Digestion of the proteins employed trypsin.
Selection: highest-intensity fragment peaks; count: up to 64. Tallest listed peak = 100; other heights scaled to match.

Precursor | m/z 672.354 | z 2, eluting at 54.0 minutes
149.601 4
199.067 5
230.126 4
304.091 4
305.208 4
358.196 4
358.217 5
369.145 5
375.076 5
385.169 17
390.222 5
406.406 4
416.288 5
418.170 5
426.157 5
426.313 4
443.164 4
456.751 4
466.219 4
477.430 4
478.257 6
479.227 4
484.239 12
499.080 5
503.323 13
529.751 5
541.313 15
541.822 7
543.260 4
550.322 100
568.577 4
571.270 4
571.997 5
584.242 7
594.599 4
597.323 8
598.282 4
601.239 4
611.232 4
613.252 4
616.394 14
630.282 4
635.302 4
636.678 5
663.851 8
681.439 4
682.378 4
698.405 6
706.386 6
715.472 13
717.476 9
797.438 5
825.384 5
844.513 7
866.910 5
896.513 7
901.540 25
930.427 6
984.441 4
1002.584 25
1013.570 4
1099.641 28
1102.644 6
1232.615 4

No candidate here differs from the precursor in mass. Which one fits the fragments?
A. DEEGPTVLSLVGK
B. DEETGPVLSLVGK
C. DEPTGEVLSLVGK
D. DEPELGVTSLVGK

C, DEPTGEVLSLVGK.

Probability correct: 0.99
Peak identities:
550.32,y11^2+
1099.64,y11
1002.58,y10
901.54,y9
541.31,y11-H2O^2+
616.39,y6
503.32,y5
715.47,y7
484.24,PTGEV internal
597.32,PTGEVL internal
663.85,parent-NH3^2+
844.51,y8
416.29,y4
611.23,b6-H2O